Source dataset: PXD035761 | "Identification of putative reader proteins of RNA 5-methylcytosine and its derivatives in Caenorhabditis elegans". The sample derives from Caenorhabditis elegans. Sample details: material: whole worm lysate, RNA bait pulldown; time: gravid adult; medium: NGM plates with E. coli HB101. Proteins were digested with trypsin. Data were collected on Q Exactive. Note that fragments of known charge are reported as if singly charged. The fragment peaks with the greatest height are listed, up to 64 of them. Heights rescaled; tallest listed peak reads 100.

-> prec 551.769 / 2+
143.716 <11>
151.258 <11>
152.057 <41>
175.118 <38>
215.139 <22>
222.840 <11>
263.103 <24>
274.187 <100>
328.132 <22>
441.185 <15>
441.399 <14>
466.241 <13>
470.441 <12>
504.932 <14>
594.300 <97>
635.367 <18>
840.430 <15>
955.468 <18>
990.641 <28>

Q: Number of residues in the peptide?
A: It has 8 residues.

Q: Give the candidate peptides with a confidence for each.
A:
- FDFVQYQR	high

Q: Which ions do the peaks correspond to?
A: y1 = 175.12, y3 = 466.24, y4 = 594.30, y6 = 840.43, y7 = 955.47, b2 = 263.10

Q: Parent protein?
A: Vacuolar protein sorting-associated protein 13 (vps-13a, Q94010), residues 1117 to 1124.

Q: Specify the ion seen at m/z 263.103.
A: m/z 263.103 is b2: the first 2 residues (FD), charge 1+.

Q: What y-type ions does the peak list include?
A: y1, y3, y4, y6 and y7.